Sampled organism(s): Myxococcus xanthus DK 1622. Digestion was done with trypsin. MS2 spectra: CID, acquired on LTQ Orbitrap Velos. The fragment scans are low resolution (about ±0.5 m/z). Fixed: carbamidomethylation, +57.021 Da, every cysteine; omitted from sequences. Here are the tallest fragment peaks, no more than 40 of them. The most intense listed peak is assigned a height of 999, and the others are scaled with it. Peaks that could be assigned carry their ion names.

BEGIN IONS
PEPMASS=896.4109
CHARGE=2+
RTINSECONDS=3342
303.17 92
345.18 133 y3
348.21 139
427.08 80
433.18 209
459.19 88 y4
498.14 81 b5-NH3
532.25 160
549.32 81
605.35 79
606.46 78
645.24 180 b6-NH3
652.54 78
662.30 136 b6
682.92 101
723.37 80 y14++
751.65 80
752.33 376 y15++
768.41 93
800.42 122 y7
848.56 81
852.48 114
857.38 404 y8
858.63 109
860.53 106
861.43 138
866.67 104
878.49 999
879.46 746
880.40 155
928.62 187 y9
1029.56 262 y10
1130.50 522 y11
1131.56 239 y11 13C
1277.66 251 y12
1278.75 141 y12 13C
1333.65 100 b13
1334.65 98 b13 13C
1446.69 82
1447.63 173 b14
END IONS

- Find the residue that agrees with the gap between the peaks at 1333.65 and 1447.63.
  The residue mass of asparagine (N) is 114.04, which matches the gap of 113.98.

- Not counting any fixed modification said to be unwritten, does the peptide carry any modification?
  No, there is none to report.

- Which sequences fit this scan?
  CEGPAFTTAGGHFNPTK 0.99

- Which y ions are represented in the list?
  y3, y4, y7, y8, y9, y10, y11, y12, y14 and y15.

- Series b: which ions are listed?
  b6, b13 and b14.